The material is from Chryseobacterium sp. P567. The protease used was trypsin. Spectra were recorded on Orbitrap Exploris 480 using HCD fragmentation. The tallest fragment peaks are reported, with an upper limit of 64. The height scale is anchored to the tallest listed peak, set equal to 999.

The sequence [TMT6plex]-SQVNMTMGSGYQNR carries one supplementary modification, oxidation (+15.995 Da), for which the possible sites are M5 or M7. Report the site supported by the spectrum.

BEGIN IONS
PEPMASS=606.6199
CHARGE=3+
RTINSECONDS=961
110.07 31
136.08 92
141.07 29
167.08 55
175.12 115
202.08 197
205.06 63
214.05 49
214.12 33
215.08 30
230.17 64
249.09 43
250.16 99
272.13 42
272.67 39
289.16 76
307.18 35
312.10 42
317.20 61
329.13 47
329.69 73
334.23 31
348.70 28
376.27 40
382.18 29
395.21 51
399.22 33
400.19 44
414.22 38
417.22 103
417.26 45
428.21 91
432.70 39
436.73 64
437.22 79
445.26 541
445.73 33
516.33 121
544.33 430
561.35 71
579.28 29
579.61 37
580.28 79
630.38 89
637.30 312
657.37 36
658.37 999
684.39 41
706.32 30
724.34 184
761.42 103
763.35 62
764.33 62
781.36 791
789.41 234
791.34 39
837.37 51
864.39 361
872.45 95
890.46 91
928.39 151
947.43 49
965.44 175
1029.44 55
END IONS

The assignment to M7 agrees with b5 at 789.41, b6 at 890.46 and y8 at 928.39, while the assignment to M5 does not. M7 carries the modification: [TMT6plex]-SQVNMTM[Oxidation]GSGYQNR.

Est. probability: 99%
Interpreted peaks:
136.08	Imm-Y
175.12	y1
205.06	internal M[Oxidation]G
214.12	internal VN
230.17	tag ion
249.09	internal TM[Oxidation]
272.13	y2-NH3
289.16	y2
317.20	b1
382.18	y7-H2O 2+
400.19	y3-NH3
417.22	y3
417.26	a2
445.26	b2
516.33	a3
544.33	b3
580.28	y4
630.38	a4
637.30	y5
658.37	b4
706.32	y6-H2O
724.34	y6
761.42	a5
763.35	y7-H2O
764.33	y7-NH3
781.36	y7
789.41	b5
864.39	y8-CH4SO
872.45	b6-H2O
890.46	b6
928.39	y8
965.44	y9-CH4SO
1029.44	y9